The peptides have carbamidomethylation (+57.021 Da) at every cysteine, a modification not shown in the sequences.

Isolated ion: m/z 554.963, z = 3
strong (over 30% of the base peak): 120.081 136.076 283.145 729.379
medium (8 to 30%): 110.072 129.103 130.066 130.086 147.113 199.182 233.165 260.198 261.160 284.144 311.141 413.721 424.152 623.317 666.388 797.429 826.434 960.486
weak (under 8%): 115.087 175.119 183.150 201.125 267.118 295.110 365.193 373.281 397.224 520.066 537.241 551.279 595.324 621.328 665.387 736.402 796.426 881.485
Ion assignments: y1 +K 147.113, y6 729.379, y6 2+ 365.193, y7 +P 826.434, y7 2+ 413.721, b5 623.317, b6 +I 736.402, y1-H2O 129.103, y1-NH3 130.086, a2 183.150, a5 595.324, internal PWI 397.224
Interpretation: IPEPWITPPDLQEK (90%)
Chemical formula: C78H119N17O23; Monoisotopic mass: 1661.8665 Da; Share of listed intensity explained: 26%; Backbone bonds with an ion: 5 of 13; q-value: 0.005; Protein match: Zinc finger protein RFP (TRIM27, P14373); Location: 263-276; Protein's organism: Homo sapiens; Measured neutral mass: 1661.867 Da

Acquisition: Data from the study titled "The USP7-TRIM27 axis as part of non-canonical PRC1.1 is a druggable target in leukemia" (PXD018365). Material from Homo sapiens was analysed. The sample: strain: K562; genotype: expressing GFP-RING1B; treatment: vehicle (DMSO); extract: GFP-Trap pull-down. Protease: trypsin. Precursors were fragmented using HCD; instrument: Q Exactive.